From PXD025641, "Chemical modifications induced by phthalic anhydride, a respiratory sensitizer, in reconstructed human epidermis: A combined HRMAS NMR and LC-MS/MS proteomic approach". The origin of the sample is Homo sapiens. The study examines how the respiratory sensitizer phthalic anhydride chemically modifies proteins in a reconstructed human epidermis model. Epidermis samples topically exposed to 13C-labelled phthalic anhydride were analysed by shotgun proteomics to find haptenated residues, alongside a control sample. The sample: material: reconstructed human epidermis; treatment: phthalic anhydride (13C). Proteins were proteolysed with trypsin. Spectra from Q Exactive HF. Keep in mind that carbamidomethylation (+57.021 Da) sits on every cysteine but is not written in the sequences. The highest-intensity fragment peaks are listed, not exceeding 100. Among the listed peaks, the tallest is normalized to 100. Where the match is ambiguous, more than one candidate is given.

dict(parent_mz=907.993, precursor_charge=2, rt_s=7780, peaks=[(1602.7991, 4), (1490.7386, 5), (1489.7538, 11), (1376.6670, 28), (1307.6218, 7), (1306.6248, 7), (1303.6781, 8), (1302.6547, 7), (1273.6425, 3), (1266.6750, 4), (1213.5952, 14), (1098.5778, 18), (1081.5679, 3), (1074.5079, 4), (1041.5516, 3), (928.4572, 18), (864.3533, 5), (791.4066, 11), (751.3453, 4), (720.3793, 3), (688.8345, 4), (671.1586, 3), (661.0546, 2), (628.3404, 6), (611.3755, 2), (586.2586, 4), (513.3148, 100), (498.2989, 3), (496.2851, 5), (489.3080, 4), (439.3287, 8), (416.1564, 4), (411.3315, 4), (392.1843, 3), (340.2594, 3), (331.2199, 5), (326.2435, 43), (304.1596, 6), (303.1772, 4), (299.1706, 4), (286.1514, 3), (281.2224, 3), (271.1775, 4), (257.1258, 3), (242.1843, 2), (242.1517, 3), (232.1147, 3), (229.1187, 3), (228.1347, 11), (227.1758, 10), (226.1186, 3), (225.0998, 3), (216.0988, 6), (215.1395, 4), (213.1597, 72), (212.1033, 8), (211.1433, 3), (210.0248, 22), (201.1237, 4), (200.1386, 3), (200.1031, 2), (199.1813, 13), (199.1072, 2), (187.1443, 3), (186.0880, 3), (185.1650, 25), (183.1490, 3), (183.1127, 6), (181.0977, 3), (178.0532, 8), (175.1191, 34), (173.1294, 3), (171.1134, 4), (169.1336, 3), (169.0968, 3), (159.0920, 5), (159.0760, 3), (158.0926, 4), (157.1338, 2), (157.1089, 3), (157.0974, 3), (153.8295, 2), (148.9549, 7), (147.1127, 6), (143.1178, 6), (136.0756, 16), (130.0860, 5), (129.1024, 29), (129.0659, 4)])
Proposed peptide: VLLIYDGIHYDPLQR
Certainty: 99%
Next best: nothing close
Modifications: none
Elemental formula: C85H131N21O23
Monoisotopic mass: 1813.9727 Da
Intensity explained: 63%
Backbone bonds with an ion: 12 of 14
Observed mass: 1813.971 Da
Order not fixed by the main ion series: V1-L2, P12-L13
Fragment matches:
mz,ion
136.0756,imm Y
143.1178,GI-CO internal
157.1089,y1-H2O
158.0926,y1-NH3
171.1134,GI internal
175.1191,y1
183.1490,PL-CO internal
185.1650,a2
199.1813,LL-CO internal
211.1433,PL internal
213.1597,b2
227.1758,LL internal
242.1517,LQ internal
286.1514,y2-NH3
303.1772,y2
326.2435,b3
340.2594,LLI internal
392.1843,IYD internal
411.3315,a4
416.1564,HYD internal
439.3287,b4
496.2851,y4-NH3
513.3148,y4
628.3404,y5
688.8345,y11^2+
791.4066,y6
928.4572,y7
1041.5516,y8
1098.5778,y9
1213.5952,y10
1376.6670,y11
1489.7538,y12